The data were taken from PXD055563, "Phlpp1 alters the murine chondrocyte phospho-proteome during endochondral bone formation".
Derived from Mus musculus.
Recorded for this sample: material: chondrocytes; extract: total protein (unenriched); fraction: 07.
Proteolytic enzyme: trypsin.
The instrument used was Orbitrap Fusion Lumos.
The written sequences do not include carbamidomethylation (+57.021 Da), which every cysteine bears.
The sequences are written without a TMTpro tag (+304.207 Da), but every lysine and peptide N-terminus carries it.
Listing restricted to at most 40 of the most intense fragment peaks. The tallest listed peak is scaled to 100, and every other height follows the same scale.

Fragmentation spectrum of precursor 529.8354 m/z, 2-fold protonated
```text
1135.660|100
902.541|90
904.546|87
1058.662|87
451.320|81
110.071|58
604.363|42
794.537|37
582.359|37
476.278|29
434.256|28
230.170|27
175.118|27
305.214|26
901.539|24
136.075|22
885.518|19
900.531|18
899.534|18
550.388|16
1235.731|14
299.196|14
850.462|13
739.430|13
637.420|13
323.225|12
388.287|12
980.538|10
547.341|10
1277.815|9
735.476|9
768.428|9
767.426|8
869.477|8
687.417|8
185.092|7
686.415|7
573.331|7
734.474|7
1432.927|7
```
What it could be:
1) GNPLVVR, strong, 90%
Modified residues: only the fixed ones | Theoretical neutral mass: 1057.6569 Da | Precursor error: -0.6 ppm | Explained intensity: 17% | Protein: Leucine-rich repeat-containing protein 58 (Lrrc58, Q3UGP9) | Position in protein: 239-245 | Protein's organism: Mus musculus | Neutral mass: 1057.656 Da | Order not shown by the fragments: G1-N2
Peak identities:
175.12,y1 +R
476.28,b2 +GN
573.33,b3 +P
686.42,b4 +L
1058.66,prec
305.21,intact tag